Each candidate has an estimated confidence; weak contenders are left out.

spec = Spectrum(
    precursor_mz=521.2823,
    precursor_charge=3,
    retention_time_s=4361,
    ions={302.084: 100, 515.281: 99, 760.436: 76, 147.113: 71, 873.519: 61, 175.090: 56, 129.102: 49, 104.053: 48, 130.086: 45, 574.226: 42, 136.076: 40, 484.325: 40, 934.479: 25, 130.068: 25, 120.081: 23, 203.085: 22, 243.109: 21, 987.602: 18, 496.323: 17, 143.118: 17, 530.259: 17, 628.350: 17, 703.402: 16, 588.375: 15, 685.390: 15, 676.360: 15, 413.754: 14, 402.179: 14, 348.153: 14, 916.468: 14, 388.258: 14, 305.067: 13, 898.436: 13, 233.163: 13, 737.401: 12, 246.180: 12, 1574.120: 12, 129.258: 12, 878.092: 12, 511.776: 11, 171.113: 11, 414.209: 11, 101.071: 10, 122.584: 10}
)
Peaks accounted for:
129.102 y1-H2O
130.086 y1-NH3
147.113 y1
388.258 y4
515.281 b5
588.375 y6
685.390 b7
703.402 y7
916.468 y10-H2O
934.479 y10
Sequence: KASDILGSSDSLAGLK (0.90)
Modifications: none | Molecular formula: C66H116N18O25 | Monoisotopic mass: 1560.8359 Da | Matched intensity: 30% | Cleavages seen: 7 of 15 | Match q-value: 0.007 | Order not fixed by the main ion series: K1-I5, S11-L12, A13-L15

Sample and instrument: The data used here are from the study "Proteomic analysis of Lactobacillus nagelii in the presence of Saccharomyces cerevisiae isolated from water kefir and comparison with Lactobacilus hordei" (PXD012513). Conditions of this sample: organism: Liquorilactobacillus hordei; strain: TMW 1.1822; material: whole culture cells; treatment: none (single culture); time: 10 hour; medium: water kefir medium. Protease used: trypsin. The instrument was Q Exactive HF, and the fragmentation method was HCD.